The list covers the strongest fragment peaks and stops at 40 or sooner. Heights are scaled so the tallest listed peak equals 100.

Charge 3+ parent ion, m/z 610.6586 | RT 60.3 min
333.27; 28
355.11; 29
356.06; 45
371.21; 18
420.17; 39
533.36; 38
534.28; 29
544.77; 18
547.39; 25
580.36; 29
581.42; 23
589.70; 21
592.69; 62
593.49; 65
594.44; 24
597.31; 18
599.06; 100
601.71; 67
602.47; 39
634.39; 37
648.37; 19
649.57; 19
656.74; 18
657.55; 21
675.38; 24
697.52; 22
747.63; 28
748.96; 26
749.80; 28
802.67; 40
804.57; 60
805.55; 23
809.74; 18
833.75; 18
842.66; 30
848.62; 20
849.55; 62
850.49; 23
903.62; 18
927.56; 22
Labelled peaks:
ion	m/z
y3	333.27
y4	420.17
y5	533.36
b13²⁺	599.06
y6	634.39
y7	747.63
b16²⁺	749.80
y8	804.57
y8+i	805.55
b18²⁺	842.66
y9	903.62
b10	927.56
Best hit: GSSQASVPNVVGLTLSN[Deamidated]AK
Certainty: 85%
Next best: none of these [15%]
Formula: C77H132N22O29 | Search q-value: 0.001 | Precursor neutral mass: 1828.954 Da | Residues the ladder does not order: G1-V10, N17-A18

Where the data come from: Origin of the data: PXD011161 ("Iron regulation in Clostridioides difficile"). Sample origin: Clostridioides difficile 050-P50-2011. Conditions of this sample: material: cells (cytoplasmic proteome); genotype: wild type; treatment: low iron; dose: 0.2 µM iron; time: exponential growth phase; medium: Clostridium difficile minimal medium (CDMM). Digested with trypsin. The instrument was LTQ Orbitrap Elite, and the fragmentation method was CID. MS2 resolution: low (0.5 m/z tolerance).